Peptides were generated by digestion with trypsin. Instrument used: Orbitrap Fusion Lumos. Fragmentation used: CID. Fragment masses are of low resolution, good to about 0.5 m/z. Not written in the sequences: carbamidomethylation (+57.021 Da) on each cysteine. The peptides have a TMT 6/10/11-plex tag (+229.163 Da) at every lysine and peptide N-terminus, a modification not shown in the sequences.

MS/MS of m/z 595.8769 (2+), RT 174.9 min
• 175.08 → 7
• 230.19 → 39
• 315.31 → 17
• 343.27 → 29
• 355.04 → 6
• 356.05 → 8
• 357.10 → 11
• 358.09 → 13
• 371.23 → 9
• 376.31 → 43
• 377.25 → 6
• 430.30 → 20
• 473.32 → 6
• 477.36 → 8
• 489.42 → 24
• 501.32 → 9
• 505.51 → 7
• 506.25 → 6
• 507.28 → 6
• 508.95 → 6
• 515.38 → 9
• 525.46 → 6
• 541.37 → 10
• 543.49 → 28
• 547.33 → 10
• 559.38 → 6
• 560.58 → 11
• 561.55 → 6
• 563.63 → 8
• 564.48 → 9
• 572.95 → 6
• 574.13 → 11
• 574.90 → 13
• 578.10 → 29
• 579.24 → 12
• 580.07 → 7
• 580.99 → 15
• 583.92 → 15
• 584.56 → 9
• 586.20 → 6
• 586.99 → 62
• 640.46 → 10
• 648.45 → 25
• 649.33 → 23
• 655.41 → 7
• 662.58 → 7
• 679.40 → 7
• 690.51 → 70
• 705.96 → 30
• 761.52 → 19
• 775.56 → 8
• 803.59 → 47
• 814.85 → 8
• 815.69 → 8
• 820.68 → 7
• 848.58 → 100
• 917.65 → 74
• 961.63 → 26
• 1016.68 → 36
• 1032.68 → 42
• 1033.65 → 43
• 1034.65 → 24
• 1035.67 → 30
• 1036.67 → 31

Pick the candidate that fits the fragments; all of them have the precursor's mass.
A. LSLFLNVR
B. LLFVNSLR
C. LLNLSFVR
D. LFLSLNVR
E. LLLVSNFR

A - LSLFLNVR. b and y ions matched in the spectrum: 12 for A, 5 for B, 5 for C, 8 for D and 4 for E.

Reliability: 99%
Fragment annotation:
- 175.08: y1
- 315.31: a1
- 343.27: b1
- 371.23: y3-NH3
- 430.30: b2
- 501.32: y4
- 515.38: a3
- 525.46: b3-H2O
- 543.49: b3
- 586.99: precursor-H2O 2+
- 648.45: y5
- 662.58: a4
- 690.51: b4
- 761.52: y6
- 775.56: a5
- 803.59: b5
- 848.58: y7
- 917.65: b6
- 1016.68: b7